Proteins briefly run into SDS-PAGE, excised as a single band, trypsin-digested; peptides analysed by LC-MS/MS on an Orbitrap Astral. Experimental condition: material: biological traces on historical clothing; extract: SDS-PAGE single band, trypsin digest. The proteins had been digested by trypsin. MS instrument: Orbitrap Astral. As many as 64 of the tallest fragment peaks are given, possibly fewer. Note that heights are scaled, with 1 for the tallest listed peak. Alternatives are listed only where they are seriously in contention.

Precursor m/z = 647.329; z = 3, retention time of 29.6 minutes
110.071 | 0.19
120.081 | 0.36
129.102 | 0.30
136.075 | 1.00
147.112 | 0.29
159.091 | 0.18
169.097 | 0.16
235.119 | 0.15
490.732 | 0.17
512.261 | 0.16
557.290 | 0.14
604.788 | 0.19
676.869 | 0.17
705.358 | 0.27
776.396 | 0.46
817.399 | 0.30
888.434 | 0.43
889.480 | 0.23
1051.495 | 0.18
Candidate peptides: {"FVGHAAAYAYLAMQDAIK": 0.90}
Share of listed intensity explained: 81%
Bond coverage: 7 of 17
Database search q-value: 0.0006
Precursor neutral mass: 1938.965 Da
Residues the ladder does not order: F1-A5, A6-Y8, M13-I17
Fragment ions: 147.112 y1 | 705.358 y6 | 776.396 y7 | 889.480 y8 | 512.261 b5 | 817.399 b8 | 888.434 b9 | 1051.495 b10 | 129.102 y1-H2O | 557.290 y5-NH3 | 110.071 imm H | 120.081 imm F | 136.075 imm Y